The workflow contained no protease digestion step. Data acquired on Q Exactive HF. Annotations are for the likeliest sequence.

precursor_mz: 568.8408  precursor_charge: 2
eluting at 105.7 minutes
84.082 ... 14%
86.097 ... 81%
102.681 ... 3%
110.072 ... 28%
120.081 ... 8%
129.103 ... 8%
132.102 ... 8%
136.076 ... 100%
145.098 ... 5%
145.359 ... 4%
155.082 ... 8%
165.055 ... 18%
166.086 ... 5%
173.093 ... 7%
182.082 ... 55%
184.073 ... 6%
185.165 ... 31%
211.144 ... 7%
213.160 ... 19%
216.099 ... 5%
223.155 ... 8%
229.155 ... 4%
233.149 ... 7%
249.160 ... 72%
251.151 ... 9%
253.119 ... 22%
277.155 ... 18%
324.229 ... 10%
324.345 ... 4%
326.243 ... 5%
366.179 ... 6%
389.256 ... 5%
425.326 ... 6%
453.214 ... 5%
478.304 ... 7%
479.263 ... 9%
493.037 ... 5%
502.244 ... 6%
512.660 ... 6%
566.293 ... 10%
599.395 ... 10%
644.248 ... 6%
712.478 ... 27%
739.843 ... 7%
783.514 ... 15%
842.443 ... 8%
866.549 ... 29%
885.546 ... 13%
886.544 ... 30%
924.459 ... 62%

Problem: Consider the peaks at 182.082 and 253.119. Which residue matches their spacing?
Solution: The two peaks differ by 71.037; this matches alanine (A), residue mass 71.037.

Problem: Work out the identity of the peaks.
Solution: immonium K-NH3 84.082; immonium L/I 86.097; immonium F 120.081; immonium Y 136.076; AT-CO internal 145.098; AT-H2O internal 155.082; AT internal 173.093; y1 182.082; PL internal 211.144; y2 253.119; PLL internal 324.229; b3 389.256; b9++ 478.304; b5 599.395; b6 712.478; b7 783.514; b8-H2O 866.549

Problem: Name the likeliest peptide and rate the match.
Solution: KLFPLLATAY
Match confidence: firm
Alternatives: none